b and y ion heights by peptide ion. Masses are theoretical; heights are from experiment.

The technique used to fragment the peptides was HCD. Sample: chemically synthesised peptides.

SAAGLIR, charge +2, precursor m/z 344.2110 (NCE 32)
1) 159.076;45 b2
2) 175.119;24 y1
3) 288.203;8 y2
4) 401.287;11 y3
5) 458.309;53 y4
6) 529.346;100 y5
7) 600.383;8 y6

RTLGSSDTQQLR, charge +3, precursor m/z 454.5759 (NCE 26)
1) 175.119;32 y1
2) 214.634;1 b4^2
3) 258.156;9 b2
4) 272.664;5 y4^2
5) 288.203;36 y2
6) 323.188;15 y5^2
7) 359.180;3 b7^2
8) 371.240;22 b3
9) 380.701;2 y6^2
10) 409.704;20 b8^2
11) 416.262;100 y3
12) 428.262;46 b4
13) 515.294;59 b5
14) 537.762;1 b10^2
15) 544.320;89 y4
16) 602.326;37 b6
17) 645.368;56 y5
18) 717.353;89 b7
19) 760.395;23 y6
20) 818.400;15 b8
21) 847.427;5 y7
22) 946.459;5 b9
23) 1074.517;2 b10

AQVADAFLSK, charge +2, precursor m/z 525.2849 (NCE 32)
1) 147.113;4 y1
2) 200.103;100 b2
3) 234.145;16 y2
4) 299.171;12 b3
5) 347.229;17 y3
6) 494.297;10 y4
7) 565.334;19 y5
8) 680.361;18 y6
9) 751.398;60 y7
10) 850.467;77 y8

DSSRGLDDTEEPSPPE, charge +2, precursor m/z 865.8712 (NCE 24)
1) 245.113;6 y2
2) 342.166;100 y3
3) 429.198;3 y4
4) 526.251;18 y5
5) 603.249;1 b11^2
6) 616.305;1 b6
7) 655.293;3 y6
8) 695.292;2 b13^2
9) 731.332;2 b7
10) 743.818;4 b14^2
11) 846.359;2 b8
12) 947.406;1 b9
13) 1076.449;4 b10
14) 1205.492;19 b11
15) 1389.576;20 b13

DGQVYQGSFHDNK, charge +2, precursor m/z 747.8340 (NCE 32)
1) 147.113;4 y1
2) 173.056;15 b2
3) 261.156;15 y2
4) 301.114;100 b3
5) 376.183;11 y3
6) 400.183;24 b4
7) 466.715;1 y8^2
8) 513.242;21 y4
9) 548.246;6 y9^2
10) 563.246;5 b5
11) 597.781;4 y10^2
12) 660.310;7 y5
13) 690.321;2 y12^2
14) 747.342;9 y6
15) 748.326;6 b7
16) 804.363;46 y7
17) 932.422;14 y8
18) 1095.485;68 y9
19) 1119.485;2 b10
20) 1194.554;19 y10
21) 1234.512;4 b11

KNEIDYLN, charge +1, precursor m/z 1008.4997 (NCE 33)
1) 133.061;3 y1
2) 243.145;40 b2
3) 246.145;10 y2
4) 372.188;60 b3
5) 409.208;5 y3
6) 485.272;75 b4
7) 600.299;100 b5
8) 637.319;3 y5
9) 763.362;75 b6
10) 876.446;59 b7

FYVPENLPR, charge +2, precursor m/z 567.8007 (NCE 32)
1) 175.119;2 y1
2) 272.172;3 y2
3) 311.139;53 b2
4) 363.201;24 y6^2
5) 410.207;2 b3
6) 412.735;5 y7^2
7) 499.299;7 y4
8) 628.341;5 y5
9) 725.394;100 y6
10) 824.462;20 y7
11) 987.526;2 y8

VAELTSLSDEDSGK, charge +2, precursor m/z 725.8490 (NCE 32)
1) 147.113;5 y1
2) 171.113;85 b2
3) 204.134;12 y2
4) 291.166;63 y3
5) 300.155;87 b3
6) 406.193;43 y4
7) 413.239;10 b4
8) 514.287;5 b5
9) 519.733;1 y10^2
10) 535.236;33 y5
11) 576.275;2 y11^2
12) 601.319;2 b6
13) 650.263;26 y6
14) 737.295;75 y7
15) 850.379;36 y8
16) 937.411;77 y9
17) 1038.459;100 y10
18) 1151.543;33 y11
19) 1280.585;16 y12
20) 1351.622;8 y13

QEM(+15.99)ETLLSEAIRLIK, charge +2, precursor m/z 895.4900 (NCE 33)
1) 147.113;19 y1
2) 258.108;16 b2
3) 260.197;8 y2
4) 373.281;6 y3
5) 405.144;7 b3
6) 529.382;17 y4
7) 534.186;6 b4
8) 628.900;5 y11^2
9) 635.234;5 b5
10) 642.466;11 y5
11) 709.353;8 b12^2
12) 713.503;19 y6
13) 748.318;5 b6
14) 766.939;9 y13^2
15) 822.437;10 b14^2
16) 831.461;4 y14^2
17) 842.546;20 y7
18) 929.578;100 y8
19) 1042.662;79 y9
20) 1155.746;38 y10
21) 1256.794;38 y11
22) 1385.836;21 y12
23) 1417.699;5 b12
24) 1532.872;7 y13